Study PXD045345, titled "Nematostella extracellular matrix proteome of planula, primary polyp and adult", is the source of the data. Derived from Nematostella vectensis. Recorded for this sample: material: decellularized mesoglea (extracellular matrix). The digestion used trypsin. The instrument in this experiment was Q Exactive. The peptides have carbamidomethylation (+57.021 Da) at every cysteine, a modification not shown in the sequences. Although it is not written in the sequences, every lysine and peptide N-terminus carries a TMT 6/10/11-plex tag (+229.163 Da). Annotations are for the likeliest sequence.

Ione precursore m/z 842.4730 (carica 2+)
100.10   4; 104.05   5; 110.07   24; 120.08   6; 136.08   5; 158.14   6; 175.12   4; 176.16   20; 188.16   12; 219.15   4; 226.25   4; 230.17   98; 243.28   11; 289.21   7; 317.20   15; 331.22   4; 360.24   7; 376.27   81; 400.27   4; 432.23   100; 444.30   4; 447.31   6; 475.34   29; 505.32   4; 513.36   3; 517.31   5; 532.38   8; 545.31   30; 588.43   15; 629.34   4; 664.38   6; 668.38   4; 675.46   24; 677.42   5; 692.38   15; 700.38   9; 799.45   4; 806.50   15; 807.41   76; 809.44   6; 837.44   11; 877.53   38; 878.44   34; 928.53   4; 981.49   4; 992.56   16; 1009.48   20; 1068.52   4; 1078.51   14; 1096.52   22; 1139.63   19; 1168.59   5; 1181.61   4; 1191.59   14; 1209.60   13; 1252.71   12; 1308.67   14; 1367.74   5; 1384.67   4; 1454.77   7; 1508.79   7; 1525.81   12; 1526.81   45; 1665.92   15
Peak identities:
mz,ion
104.05,immonium M
120.08,immonium F
230.17,tag ion
289.21,a1
317.20,b1
376.27,y1
432.23,b2
475.34,y2
517.31,a3
545.31,b3
588.43,y3
664.38,a4
675.46,y4
692.38,b4
806.50,y5
807.41,b5
877.53,y6
878.44,b6
981.49,a7
992.56,y7
1009.48,b7
1068.52,a8
1078.51,b8-H2O
1096.52,b8
1139.63,y8
1181.61,a9
1191.59,b9-H2O
1209.60,b9
1252.71,y9
1308.67,b10
1367.74,y10
Proposed sequence: SDIFDAMSLVK, probability 0.99
Modifications: only the fixed ones; Chemical formula: C70[13C]8H128N14[15N]2O22S; Precursor mass error: -0.3 ppm; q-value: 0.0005; Source protein: Cyclic nucleotide-binding domain-containing protein (NEMVEDRAFT_v1g83866, A7RJW7); Residues: 140-150; Measured neutral mass: 1682.931 Da; Order not fixed by the main ion series: none